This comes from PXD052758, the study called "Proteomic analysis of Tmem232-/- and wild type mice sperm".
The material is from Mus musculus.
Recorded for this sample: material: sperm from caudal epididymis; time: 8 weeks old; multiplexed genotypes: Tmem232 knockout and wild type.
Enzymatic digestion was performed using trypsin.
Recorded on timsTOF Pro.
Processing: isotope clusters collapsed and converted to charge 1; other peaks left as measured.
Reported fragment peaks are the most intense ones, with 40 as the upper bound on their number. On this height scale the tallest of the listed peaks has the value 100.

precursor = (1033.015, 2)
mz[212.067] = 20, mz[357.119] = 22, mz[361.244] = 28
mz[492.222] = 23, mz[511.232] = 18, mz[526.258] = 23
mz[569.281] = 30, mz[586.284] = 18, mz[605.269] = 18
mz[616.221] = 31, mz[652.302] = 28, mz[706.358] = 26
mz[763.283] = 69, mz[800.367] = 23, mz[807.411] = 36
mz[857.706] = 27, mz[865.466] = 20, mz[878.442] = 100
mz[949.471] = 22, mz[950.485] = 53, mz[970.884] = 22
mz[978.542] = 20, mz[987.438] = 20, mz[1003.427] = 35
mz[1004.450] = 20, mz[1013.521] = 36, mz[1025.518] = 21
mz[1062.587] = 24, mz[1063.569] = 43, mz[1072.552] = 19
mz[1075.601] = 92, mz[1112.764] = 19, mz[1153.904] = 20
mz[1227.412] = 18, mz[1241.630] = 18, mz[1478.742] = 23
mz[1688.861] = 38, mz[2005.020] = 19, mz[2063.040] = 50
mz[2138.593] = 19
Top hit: EMNVLTEWLAATDTELTK
Est. probability: 90%
PTMs: none
Formula: C90H145N21O32S
Explained intensity: 26%
Cleavages seen: 7 of 17
Protein match: Dystrophin (Dmd, P11531)
Measured neutral mass: 2064.015 Da
Stretches of unproven order: E1-L5, T6-W8, D13-E15, L16-K18
Fragment annotation:
mz[212.067] = 20 "?", mz[357.119] = 22 "b_3-H2O", mz[361.244] = 28 "y_3"
mz[492.222] = 23 "?", mz[511.232] = 18 "?", mz[526.258] = 23 "?"
mz[569.281] = 30 "b_5-H2O", mz[586.284] = 18 "?", mz[605.269] = 18 "?"
mz[616.221] = 31 "?", mz[652.302] = 28 "?", mz[706.358] = 26 "y_6"
mz[763.283] = 69 "?", mz[800.367] = 23 "?", mz[807.411] = 36 "y_7"
mz[857.706] = 27 "?", mz[865.466] = 20 "?", mz[878.442] = 100 "y_8"
mz[949.471] = 22 "y_9", mz[950.485] = 53 "?", mz[970.884] = 22 "?"
mz[978.542] = 20 "?", mz[987.438] = 20 "?", mz[1003.427] = 35 "?"
mz[1004.450] = 20 "?", mz[1013.521] = 36 "?", mz[1025.518] = 21 "?"
mz[1062.587] = 24 "y_10", mz[1063.569] = 43 "?", mz[1072.552] = 19 "?"
mz[1075.601] = 92 "?", mz[1112.764] = 19 "?", mz[1153.904] = 20 "?"
mz[1227.412] = 18 "?", mz[1241.630] = 18 "?", mz[1478.742] = 23 "y_13"
mz[1688.861] = 38 "?", mz[2005.020] = 19 "?", mz[2063.040] = 50 "?"
mz[2138.593] = 19 "?"